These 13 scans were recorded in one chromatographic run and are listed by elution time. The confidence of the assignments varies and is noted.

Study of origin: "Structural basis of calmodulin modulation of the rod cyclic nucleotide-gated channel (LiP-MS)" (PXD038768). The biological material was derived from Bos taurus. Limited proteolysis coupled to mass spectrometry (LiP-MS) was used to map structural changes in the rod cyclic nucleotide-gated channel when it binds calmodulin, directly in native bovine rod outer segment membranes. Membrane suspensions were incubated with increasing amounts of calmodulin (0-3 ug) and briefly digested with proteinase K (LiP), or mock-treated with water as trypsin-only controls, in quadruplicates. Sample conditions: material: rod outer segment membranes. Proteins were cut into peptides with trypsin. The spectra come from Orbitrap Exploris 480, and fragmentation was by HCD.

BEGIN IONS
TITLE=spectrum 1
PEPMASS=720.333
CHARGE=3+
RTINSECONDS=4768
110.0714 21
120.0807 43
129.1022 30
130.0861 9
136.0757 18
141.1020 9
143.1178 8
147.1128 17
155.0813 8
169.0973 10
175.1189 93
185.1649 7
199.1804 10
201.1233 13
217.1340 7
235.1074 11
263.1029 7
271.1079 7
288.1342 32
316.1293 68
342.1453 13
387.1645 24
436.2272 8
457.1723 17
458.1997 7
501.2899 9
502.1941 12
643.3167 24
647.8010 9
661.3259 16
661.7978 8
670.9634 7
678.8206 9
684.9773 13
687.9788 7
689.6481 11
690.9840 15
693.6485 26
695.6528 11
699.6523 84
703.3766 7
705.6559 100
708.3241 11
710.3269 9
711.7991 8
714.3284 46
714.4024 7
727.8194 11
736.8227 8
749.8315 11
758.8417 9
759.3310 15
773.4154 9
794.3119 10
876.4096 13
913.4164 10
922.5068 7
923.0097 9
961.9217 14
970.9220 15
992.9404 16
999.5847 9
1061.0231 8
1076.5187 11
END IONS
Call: no peptide assigned

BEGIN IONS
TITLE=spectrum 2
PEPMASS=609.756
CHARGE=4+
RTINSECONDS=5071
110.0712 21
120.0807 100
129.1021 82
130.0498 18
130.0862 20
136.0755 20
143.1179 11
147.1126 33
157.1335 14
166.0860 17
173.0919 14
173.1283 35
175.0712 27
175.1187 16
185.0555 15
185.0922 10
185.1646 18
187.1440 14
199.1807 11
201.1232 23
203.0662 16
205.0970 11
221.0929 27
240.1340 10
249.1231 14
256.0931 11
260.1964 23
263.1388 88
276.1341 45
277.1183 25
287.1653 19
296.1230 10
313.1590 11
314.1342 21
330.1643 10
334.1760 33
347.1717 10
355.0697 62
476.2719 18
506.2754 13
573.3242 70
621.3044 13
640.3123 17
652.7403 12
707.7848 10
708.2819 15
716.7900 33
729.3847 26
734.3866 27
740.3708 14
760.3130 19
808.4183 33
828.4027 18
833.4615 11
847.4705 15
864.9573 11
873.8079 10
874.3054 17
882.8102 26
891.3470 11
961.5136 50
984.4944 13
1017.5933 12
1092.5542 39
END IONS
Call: DSAQKDDMIFEDC(cam)GNVPSELK with a calcium ion in place of two protons (+37.947 Da); the site is not settled, low, 40%
Marked peaks: 120.0807 is imm(F) | 129.1021 is y1-H2O | 130.0862 is y1-NH3 | 147.1126 is y1 | 175.0712 is a2 | 185.0555 is b2-H2O | 203.0662 is b2 | 256.0931 is b3-H2O | 260.1964 is y2 | 287.1653 is y5²⁺ | 296.1230 is int(PSE-H2O) | 314.1342 is int(PSE) | 330.1643 is int(SEL) | 476.2719 is y4 | 573.3242 is y5 | 707.7848 is y12-H2O²⁺ | 708.2819 is y12-NH3²⁺ | 716.7900 is y12²⁺ | 760.3130 is b7 | 873.8079 is b15-H2O²⁺ | 874.3054 is b15-NH3²⁺ | 882.8102 is b15²⁺ | 891.3470 is b8

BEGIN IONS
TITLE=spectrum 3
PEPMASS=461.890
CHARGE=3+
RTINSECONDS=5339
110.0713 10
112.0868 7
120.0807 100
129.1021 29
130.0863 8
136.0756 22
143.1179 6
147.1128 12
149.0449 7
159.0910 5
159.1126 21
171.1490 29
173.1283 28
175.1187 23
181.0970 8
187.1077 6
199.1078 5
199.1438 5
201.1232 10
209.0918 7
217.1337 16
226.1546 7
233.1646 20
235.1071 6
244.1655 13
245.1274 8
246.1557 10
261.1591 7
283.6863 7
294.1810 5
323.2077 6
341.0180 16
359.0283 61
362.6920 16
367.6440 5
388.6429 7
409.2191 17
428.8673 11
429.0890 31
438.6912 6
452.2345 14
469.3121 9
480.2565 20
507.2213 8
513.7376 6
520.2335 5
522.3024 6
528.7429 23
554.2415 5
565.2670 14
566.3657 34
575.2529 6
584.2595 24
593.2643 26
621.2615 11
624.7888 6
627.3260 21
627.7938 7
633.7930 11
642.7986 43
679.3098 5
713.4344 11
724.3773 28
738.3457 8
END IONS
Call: VVEGLPINDFSR and a calcium ion in place of two protons (+37.947 Da), position not fixed by the fragments, very low, 30%
Marked peaks: 112.0868 is imm(R-NH3) | 120.0807 is imm(F) | 171.1490 is a2 | 175.1187 is y1 | 199.1438 is b2 | 245.1274 is y2-NH3 | 409.2191 is y3 | 428.8673 is y11³⁺ | 520.2335 is y9-NH3²⁺ | 528.7429 is y9²⁺ | 584.2595 is y10-H2O²⁺ | 593.2643 is y10²⁺ | 633.7930 is y11-H2O²⁺ | 642.7986 is y11²⁺

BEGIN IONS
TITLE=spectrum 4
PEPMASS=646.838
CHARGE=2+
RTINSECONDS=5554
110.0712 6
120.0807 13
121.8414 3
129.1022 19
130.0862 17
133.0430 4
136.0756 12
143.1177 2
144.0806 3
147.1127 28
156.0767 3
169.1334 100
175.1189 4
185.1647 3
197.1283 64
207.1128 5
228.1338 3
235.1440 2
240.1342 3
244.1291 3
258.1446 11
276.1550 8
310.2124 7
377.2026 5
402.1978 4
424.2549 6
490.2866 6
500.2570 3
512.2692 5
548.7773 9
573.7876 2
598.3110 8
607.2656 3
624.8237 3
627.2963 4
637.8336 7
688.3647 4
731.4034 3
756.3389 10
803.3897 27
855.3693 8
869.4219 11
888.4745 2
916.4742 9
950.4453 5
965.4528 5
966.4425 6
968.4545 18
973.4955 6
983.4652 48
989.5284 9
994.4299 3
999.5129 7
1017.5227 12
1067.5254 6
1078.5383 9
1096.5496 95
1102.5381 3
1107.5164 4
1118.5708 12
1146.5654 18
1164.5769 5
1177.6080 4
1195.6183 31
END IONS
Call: PVINIEDLTEK with a sodium ion in place of a proton (+21.982 Da) (unlocalised), high, 90%
Marked peaks: 129.1022 is y1-H2O | 130.0862 is y1-NH3 | 147.1127 is y1 | 169.1334 is a2 | 197.1283 is b2 | 228.1338 is int(IN) | 258.1446 is y2-H2O | 276.1550 is y2 | 310.2124 is b3 | 377.2026 is y3 | 424.2549 is b4 | 490.2866 is y4 | 548.7773 is y9²⁺ | 598.3110 is y10²⁺ | 637.8336 is parent-H2O²⁺ | 688.3647 is b6 | 756.3389 is y6 | 803.3897 is b7 | 869.4219 is y7 | 888.4745 is a8 | 916.4742 is b8 | 965.4528 is y8-H2O | 966.4425 is y8-NH3 | 983.4652 is y8 | 989.5284 is a9 | 999.5129 is b9-H2O | 1017.5227 is b9 | 1078.5383 is y9-H2O | 1096.5496 is y9 | 1118.5708 is a10 | 1146.5654 is b10 | 1177.6080 is y10-H2O | 1195.6183 is y10

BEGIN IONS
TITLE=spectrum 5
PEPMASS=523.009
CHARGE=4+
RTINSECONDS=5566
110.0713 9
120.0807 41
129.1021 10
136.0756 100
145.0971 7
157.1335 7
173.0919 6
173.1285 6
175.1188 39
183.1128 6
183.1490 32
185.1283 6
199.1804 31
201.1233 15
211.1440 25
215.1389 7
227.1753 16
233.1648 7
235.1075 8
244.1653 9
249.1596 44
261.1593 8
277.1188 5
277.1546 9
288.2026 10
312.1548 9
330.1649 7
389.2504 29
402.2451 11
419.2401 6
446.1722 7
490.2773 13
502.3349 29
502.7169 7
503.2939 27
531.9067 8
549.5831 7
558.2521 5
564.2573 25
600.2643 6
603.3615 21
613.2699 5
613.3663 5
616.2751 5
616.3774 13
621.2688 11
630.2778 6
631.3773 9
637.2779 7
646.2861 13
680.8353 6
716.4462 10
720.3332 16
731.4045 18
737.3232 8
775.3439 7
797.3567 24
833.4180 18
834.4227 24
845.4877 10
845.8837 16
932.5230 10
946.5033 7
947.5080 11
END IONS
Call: ILATPPEEDAPSVDITNIR + a calcium ion in place of two protons (+37.947 Da) (site open), high, 90%
Marked peaks: 175.1188 is y1 | 199.1804 is a2 | 227.1753 is b2 | 288.2026 is y2 | 312.1548 is int(DIT-H2O) | 330.1649 is int(DIT) | 402.2451 is y3 | 503.2939 is y4 | 616.3774 is y5 | 731.4045 is y6 | 797.3567 is y14²⁺ | 845.8837 is y15²⁺

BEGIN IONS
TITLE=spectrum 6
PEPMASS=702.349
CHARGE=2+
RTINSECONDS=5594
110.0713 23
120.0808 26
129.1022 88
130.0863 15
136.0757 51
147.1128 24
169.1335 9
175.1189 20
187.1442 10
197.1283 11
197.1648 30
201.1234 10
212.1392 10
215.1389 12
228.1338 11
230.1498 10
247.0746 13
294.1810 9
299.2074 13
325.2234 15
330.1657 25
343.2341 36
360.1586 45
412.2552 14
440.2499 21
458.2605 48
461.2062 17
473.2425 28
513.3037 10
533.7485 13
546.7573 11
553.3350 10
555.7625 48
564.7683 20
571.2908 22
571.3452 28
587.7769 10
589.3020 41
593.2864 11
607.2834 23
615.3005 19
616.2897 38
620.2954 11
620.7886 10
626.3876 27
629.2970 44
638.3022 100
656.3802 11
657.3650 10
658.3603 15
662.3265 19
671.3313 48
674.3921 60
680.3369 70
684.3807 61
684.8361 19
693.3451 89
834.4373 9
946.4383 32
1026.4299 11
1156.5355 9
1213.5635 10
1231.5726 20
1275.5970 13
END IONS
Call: KTIDMLQIEFK and a calcium ion in place of two protons (+37.947 Da), position not fixed by the fragments, high, 90%
Marked peaks: 120.0808 is imm(F) | 129.1022 is y1-H2O | 130.0863 is y1-NH3 | 147.1128 is y1 | 187.1442 is int(TI-CO) | 197.1283 is int(TI-H2O) | 212.1392 is b2-H2O | 215.1389 is int(TI) | 230.1498 is b2 | 247.0746 is int(DM) | 294.1810 is y2 | 325.2234 is b3-H2O | 330.1657 is int(TID) | 343.2341 is b3 | 360.1586 is int(IDM) | 440.2499 is b4-H2O | 458.2605 is b4 | 461.2062 is int(TIDM) | 473.2425 is int(IDML) | 546.7573 is b9-H2O²⁺ | 555.7625 is b9²⁺ | 571.2908 is b5-H2O | 587.7769 is y9²⁺ | 589.3020 is b5 | 620.2954 is b10-H2O²⁺ | 620.7886 is b10-NH3²⁺ | 629.2970 is b10²⁺ | 638.3022 is y10²⁺ | 684.3807 is b6-H2O | 693.3451 is parent-H2O²⁺ | 946.4383 is y7 | 1156.5355 is y9-H2O | 1275.5970 is y10

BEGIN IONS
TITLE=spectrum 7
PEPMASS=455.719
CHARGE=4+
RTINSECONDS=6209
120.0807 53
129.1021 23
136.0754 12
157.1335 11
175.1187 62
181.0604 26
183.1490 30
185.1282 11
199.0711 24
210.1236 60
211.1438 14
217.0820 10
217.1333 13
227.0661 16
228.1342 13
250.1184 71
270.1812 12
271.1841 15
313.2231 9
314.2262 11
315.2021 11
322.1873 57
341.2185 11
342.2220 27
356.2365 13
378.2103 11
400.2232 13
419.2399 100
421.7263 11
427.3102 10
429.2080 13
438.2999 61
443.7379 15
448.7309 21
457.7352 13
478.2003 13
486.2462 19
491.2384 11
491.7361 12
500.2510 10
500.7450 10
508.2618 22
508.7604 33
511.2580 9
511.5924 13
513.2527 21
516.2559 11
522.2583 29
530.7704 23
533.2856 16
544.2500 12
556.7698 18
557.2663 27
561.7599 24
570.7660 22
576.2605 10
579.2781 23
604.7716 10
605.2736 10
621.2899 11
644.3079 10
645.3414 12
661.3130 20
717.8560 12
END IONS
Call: EDPLLTPVPASENPFR with a calcium ion in place of two protons (+37.947 Da) (unlocalised), low, 40%
Marked peaks: 120.0807 is imm(F) | 175.1187 is y1 | 210.1236 is y3²⁺ | 217.0820 is a2 | 227.0661 is b2-H2O | 322.1873 is y2 | 419.2399 is y3 | 478.2003 is y8²⁺ | 516.2559 is y4-NH3 | 533.2856 is y4 | 576.2605 is y10²⁺

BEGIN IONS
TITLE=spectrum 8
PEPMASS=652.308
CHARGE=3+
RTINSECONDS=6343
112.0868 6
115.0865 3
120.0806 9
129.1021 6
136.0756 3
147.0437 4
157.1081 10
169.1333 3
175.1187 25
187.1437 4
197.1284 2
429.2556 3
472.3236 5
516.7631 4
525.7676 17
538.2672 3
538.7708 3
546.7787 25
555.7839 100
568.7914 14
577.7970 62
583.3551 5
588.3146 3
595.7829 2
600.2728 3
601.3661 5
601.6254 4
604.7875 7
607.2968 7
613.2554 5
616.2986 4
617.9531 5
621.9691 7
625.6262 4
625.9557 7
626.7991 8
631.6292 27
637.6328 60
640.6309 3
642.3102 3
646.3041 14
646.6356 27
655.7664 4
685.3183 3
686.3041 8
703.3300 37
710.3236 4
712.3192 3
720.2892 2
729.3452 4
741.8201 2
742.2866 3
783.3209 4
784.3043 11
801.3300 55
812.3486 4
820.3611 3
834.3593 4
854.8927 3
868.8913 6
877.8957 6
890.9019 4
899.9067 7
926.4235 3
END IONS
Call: no peptide assigned

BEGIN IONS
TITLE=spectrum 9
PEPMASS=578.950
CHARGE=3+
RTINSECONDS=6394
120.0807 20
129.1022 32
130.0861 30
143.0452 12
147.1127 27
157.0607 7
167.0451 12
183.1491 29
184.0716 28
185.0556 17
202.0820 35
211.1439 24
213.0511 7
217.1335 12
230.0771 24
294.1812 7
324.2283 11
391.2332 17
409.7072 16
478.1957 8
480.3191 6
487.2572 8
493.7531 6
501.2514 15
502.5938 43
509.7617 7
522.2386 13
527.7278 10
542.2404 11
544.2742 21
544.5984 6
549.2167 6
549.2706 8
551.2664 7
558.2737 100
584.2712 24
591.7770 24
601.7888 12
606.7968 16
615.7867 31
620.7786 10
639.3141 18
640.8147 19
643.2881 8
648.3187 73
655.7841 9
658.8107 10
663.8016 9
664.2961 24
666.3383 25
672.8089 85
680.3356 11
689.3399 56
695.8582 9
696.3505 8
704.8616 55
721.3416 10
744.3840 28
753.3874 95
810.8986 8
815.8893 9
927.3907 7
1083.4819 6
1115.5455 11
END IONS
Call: NDPLLVGVPASENPFK and a calcium ion in place of two protons (+37.947 Da), position not fixed by the fragments, high, 90%
Marked peaks: 120.0807 is imm(F) | 129.1022 is y1-H2O | 130.0861 is y1-NH3 | 147.1127 is y1 | 202.0820 is a2 | 213.0511 is b2-NH3 | 230.0771 is b2 | 294.1812 is y2 | 324.2283 is int(PLL) | 391.2332 is y3 | 480.3191 is int(PLLVG) | 502.5938 is y14³⁺ | 542.2404 is y10²⁺ | 591.7770 is y11²⁺ | 639.3141 is y12-H2O²⁺ | 648.3187 is y12²⁺ | 695.8582 is y13-H2O²⁺ | 696.3505 is y13-NH3²⁺ | 704.8616 is y13²⁺ | 744.3840 is y14-H2O²⁺ | 753.3874 is y14²⁺ | 810.8986 is y15²⁺ | 927.3907 is y8 | 1083.4819 is y10

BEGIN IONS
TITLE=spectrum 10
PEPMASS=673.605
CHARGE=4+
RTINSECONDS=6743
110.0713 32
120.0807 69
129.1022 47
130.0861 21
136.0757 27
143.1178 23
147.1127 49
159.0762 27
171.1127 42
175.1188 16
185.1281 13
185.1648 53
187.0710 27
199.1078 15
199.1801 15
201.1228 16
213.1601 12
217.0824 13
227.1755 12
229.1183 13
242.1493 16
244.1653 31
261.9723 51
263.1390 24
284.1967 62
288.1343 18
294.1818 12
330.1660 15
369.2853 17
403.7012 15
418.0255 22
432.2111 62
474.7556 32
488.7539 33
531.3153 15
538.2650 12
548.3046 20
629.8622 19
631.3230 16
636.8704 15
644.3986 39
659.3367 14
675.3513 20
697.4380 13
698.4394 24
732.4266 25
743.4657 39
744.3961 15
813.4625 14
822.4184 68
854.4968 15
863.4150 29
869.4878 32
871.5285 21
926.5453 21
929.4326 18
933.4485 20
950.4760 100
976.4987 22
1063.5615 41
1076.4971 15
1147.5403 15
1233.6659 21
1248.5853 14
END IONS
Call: VIH(cam)DHFGIVEGLM(ox)TTVHAITATQK, very low, 20%; else VIHDH(cam)FGIVEGLM(ox)TTVHAITATQK, very low, 20%
Positional isomers that this scan does not fully resolve.
Marked peaks (top candidate): 110.0713 is imm(H) | 120.0807 is imm(F) | 129.1022 is y1-H2O | 130.0861 is y1-NH3 | 147.1127 is y1 | 185.1648 is a2 | 213.1601 is b2 | 330.1660 is b5²⁺ | 403.7012 is b6²⁺ | 432.2111 is b7²⁺ | 488.7539 is b8²⁺ | 548.3046 is y5 | 631.3230 is b11²⁺ | 732.4266 is y7 | 744.3961 is y14²⁺ | 863.4150 is b7 | 869.4878 is y8 | 976.4987 is b8

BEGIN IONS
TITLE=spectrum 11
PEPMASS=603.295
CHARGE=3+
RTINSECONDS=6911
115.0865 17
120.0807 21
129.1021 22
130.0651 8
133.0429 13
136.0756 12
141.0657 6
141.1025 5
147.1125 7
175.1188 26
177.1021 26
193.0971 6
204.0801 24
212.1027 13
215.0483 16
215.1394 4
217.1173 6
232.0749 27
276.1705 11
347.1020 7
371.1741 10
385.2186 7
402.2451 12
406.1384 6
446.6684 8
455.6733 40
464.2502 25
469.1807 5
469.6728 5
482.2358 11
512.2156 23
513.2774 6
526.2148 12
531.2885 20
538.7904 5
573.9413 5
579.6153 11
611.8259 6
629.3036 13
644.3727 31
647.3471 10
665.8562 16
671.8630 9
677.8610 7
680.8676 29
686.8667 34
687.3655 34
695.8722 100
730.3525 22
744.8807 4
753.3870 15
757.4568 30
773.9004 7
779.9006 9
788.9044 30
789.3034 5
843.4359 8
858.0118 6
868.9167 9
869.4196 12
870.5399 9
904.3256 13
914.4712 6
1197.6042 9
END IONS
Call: unassigned

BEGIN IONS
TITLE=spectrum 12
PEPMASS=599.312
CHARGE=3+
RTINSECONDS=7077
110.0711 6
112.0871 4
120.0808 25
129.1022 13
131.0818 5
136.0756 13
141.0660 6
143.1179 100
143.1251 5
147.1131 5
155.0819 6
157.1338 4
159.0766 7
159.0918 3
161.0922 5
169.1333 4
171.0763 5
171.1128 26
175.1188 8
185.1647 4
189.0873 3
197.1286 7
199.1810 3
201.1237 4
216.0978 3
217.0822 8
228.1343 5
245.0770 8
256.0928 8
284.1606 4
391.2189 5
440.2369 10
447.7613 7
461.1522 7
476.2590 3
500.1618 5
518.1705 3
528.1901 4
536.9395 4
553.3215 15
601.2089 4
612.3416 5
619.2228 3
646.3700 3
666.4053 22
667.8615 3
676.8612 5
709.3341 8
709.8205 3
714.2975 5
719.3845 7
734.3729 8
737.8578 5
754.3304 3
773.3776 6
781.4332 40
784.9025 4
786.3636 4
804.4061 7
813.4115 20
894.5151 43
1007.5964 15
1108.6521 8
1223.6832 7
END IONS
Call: GLGTDEDTIIDIIAH(cam)R, moderate, 75%
Marked peaks: 110.0711 is imm(H) | 112.0871 is imm(R-NH3) | 131.0818 is int(GT-CO) | 141.0660 is int(GT-H2O) | 143.1179 is a2 | 159.0766 is int(GT) | 171.1128 is b2 | 175.1188 is y1 | 189.0873 is int(TD-CO) | 217.0822 is int(TD) | 228.1343 is b3 | 245.0770 is int(DE) | 391.2189 is y6²⁺ | 440.2369 is y3 | 447.7613 is y7²⁺ | 461.1522 is int(TDED) | 553.3215 is y4 | 612.3416 is y10²⁺ | 666.4053 is y5 | 667.8615 is y11-H2O²⁺ | 676.8612 is y11²⁺ | 734.3729 is y12²⁺ | 781.4332 is y6 | 784.9025 is y13²⁺ | 804.4061 is y14-H2O²⁺ | 813.4115 is y14²⁺ | 894.5151 is y7 | 1007.5964 is y8 | 1108.6521 is y9 | 1223.6832 is y10

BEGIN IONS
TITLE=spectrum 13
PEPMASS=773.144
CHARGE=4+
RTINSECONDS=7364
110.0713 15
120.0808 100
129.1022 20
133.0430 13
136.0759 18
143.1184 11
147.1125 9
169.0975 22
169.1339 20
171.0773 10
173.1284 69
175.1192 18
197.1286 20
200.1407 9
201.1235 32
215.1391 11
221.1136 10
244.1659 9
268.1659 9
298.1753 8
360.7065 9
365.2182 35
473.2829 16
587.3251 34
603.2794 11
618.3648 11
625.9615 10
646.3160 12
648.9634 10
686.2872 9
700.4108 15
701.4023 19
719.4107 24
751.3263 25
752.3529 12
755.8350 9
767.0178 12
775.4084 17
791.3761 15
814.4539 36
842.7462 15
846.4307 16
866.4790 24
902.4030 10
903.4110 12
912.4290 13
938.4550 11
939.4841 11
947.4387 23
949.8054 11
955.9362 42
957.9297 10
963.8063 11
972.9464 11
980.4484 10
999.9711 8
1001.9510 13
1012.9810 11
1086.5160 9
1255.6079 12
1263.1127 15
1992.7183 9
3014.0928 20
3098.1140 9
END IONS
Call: TVPPAVPGVTFLSGGQSEEEASLNLNAINR with a sodium ion in place of a proton (+21.982 Da) (unlocalised), low, 40%
Marked peaks: 120.0808 is imm(F) | 169.0975 is int(PA) | 169.1339 is int(VP-CO) | 173.1284 is a2 | 175.1192 is y1 | 197.1286 is int(VP) | 201.1235 is b2 | 268.1659 is int(PAV) | 298.1753 is b3 | 365.2182 is int(VPPA) | 473.2829 is y4 | 587.3251 is y5 | 700.4108 is y6 | 701.4023 is b8-H2O | 719.4107 is b8 | 791.3761 is y14²⁺ | 814.4539 is y7 | 912.4290 is y17²⁺ | 947.4387 is y18-NH3²⁺ | 955.9362 is y18²⁺ | 1263.1127 is y24²⁺